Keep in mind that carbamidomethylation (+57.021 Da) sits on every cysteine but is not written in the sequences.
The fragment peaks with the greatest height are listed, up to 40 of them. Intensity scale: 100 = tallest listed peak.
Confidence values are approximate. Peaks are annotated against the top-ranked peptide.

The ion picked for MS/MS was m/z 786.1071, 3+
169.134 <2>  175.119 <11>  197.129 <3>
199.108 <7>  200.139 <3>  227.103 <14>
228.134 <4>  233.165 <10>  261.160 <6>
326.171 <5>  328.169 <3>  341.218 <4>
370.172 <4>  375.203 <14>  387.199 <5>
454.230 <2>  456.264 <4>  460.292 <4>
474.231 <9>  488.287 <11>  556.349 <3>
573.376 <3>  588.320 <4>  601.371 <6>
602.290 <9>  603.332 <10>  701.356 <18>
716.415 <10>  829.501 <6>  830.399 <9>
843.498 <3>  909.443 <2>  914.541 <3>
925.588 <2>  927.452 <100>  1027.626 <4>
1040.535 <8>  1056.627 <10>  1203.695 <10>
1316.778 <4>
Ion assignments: 169.134: internal PV-CO; 175.119: y1; 197.129: internal PV; 199.108: internal PE-CO; 200.139: internal LN-CO; 227.103: internal PE; 228.134: internal LN; 233.165: a2; 261.160: b2; 326.171: internal PEV; 328.169: internal PVM; 341.218: internal LNL; 370.172: y3-NH3; 375.203: b3; 387.199: y3; 454.230: internal PEVQ; 456.264: internal KPVM; 460.292: a4; 474.231: y4; 488.287: b4; 573.376: a5; 588.320: internal PVMFL; 601.371: b5; 602.290: y5; 701.356: y6; 830.399: y7; 909.443: y8-H2O; 925.588: b8; 927.452: y8; 1040.535: y9; 1056.627: b9; 1203.695: b10; 1316.778: b11
Suggested sequence: FLNLIKPVMFLLPEVQSPDR, firm, 99%
Error: -1.3 ppm | Bond coverage: 15 of 19 | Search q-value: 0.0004 | Species: Plasmodium falciparum | Precursor neutral mass: 2355.299 Da

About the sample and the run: Organism of origin: Plasmodium falciparum 3D7. Proteolysis was carried out with trypsin. What were the spectra measured on? Q Exactive.